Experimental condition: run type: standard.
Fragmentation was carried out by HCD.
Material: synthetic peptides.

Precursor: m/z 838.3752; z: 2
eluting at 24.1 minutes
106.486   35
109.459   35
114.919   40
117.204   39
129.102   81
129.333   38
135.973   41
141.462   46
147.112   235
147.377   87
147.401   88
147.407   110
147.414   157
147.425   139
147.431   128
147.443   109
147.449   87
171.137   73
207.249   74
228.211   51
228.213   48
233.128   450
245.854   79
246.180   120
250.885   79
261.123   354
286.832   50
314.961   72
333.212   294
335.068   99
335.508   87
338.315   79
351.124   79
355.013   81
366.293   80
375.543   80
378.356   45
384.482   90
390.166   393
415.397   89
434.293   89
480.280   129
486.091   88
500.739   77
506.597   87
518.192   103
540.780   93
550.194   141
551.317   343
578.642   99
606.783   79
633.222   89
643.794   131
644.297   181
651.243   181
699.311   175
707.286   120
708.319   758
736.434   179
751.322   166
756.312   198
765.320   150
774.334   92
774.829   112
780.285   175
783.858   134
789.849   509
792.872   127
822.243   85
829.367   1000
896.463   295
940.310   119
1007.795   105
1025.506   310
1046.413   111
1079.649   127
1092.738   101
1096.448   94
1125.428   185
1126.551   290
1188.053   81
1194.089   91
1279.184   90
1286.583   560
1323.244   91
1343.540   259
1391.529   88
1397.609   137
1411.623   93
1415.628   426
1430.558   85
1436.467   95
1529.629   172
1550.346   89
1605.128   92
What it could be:
1. PYEC[Carbamidomethyl]TEC[Carbamidomethyl]GKAFSVK - 99%
Molecular formula: C72H110N18O24S2
Intensity explained: 62%
Bonds covered: 12 of 13
Observed mass: 1674.736 Da
Labelled peaks:
m/z 129.102: y1-H2O
m/z 147.112: y1
m/z 233.128: a2
m/z 246.180: y2
m/z 261.123: b2
m/z 333.212: y3
m/z 390.166: b3
m/z 480.280: y4
m/z 550.194: b4
m/z 551.317: y5
m/z 643.794: y11++
m/z 644.297: y11++ isotope
m/z 651.243: b5
m/z 699.311: y12-H2O++
m/z 708.319: y12++
m/z 736.434: y7
m/z 756.312: b13-H2O++
m/z 765.320: b13++
m/z 780.285: b6
m/z 789.849: y13++
m/z 829.367: p-H2O++
m/z 896.463: y8
m/z 940.310: b7
m/z 1025.506: y9
m/z 1125.428: b9
m/z 1126.551: y10
m/z 1286.583: y11
m/z 1343.540: b11
m/z 1397.609: y12-H2O
m/z 1415.628: y12
m/z 1430.558: b12
m/z 1529.629: b13